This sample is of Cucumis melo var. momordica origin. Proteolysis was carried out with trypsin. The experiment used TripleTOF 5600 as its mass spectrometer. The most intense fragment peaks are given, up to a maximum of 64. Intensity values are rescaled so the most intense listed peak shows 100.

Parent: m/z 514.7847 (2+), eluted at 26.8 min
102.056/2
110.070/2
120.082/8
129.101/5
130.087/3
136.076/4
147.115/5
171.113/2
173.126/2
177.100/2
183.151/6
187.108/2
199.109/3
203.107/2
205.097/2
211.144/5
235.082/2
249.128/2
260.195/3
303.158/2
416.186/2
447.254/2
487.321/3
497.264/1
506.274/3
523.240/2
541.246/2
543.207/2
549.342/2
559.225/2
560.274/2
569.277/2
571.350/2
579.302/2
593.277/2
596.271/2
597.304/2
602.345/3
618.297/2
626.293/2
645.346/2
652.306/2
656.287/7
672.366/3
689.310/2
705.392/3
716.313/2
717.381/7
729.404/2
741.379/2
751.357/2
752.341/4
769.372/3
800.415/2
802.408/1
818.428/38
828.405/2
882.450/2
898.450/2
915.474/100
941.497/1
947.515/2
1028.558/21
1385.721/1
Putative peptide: LPTDDNLLK, probability 99%
Modified residues: none | Molecular formula: C45H77N11O16 | Monoisotopic mass: 1027.5550 Da | Share of listed intensity explained: 72% | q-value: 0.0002 | Source protein: Eukaryotic translation initiation factor 5A (E5676_scaffold134G001220, A0A5D3D8W1) | Protein positions: 117-125 | Species: Cucumis melo | Observed mass: 1027.555 Da | Residues whose order the peaks leave open: none
Ions assigned:
- 129.101: y1-H2O
- 130.087: y1-NH3
- 147.115: y1
- 183.151: a2
- 211.144: b2
- 260.195: y2
- 487.321: y4
- 506.274: parent-NH3++
- 543.207: PTDDN internal
- 602.345: y5
- 656.287: b6
- 717.381: y6
- 741.379: a7
- 751.357: b7-H2O
- 752.341: b7-NH3
- 769.372: b7
- 800.415: y7-H2O
- 818.428: y7
- 882.450: b8
- 898.450: y8-NH3
- 915.474: y8
- 1028.558: parent